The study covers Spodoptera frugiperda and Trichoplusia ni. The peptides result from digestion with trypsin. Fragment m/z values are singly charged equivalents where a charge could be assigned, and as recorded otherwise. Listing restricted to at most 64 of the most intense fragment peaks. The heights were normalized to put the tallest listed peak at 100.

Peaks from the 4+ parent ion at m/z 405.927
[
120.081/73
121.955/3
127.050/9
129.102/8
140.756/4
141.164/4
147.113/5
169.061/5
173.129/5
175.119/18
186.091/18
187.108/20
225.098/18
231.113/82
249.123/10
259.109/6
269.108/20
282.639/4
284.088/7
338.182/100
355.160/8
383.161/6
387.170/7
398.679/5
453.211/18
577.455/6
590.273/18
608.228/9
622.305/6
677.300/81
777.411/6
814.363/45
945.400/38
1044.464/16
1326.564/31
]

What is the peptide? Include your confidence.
{"EFQGDVMHSHDYR": "99%"}

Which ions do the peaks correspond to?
{"120.081": "Imm-F", "175.119": "y1", "225.098": "int HS", "249.123": "a2", "259.109": "b2-18", "269.108": "int MH", "338.182": "y2", "387.170": "y9(3+)", "398.679": "y6-18(2+)", "453.211": "y3", "590.273": "y4", "677.300": "y5", "814.363": "y6", "945.400": "y7", "1044.464": "y8", "1326.564": "y11-18"}

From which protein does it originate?
Flavin-containing monooxygenase (LOC113494838, A0A7E5VLR0, Trichoplusia ni), residues 171 to 183.